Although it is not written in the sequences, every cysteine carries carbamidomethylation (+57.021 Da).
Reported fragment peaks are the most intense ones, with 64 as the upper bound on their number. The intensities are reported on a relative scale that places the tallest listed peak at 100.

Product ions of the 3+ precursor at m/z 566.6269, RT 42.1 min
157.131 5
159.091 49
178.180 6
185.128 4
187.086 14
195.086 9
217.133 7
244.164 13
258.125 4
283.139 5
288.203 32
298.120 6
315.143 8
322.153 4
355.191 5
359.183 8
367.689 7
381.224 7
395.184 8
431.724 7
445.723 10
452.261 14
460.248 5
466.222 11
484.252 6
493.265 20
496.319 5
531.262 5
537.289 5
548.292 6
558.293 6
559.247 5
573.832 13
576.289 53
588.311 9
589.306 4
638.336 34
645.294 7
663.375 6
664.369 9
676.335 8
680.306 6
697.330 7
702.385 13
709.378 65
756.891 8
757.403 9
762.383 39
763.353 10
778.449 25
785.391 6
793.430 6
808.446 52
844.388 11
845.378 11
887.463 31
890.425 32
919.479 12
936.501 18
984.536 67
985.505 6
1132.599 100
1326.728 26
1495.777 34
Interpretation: GHQGPVWQVAWAHPK
Confidence: very strong, 99%
Mods: none | Elemental formula: C80H112N24O18 | Error: +0.1 ppm | Intensity explained: 40% | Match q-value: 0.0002 | Organism: Drosophila melanogaster | Stretches of unproven order: G1-H2, Q3-V6, P14-K15
Fragment annotation: 159.091 (imm. W); 195.086 (b(2)); 244.164 (y(2)); 258.125 (int AW); 283.139 (int QGP); 315.143 (int WQ); 355.191 (y(6)²⁺); 381.224 (y(3)); 395.184 (int WAH); 445.723 (b(8)²⁺); 452.261 (y(4)); 460.248 (y(8)-NH3²⁺); 466.222 (int AWAH); 548.292 (a(6)); 576.289 (b(6)); 638.336 (y(5)); 709.378 (y(6)); 808.446 (y(7)); 890.425 (b(8)); 919.479 (y(8)-NH3); 936.501 (y(8))

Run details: Species: Drosophila melanogaster. Sample conditions: strain: S2 cells; material: nuclear extract; extract: immunoprecipitation eluate. Proteins were cut into peptides with trypsin. Acquisition was done on Orbitrap Fusion Lumos.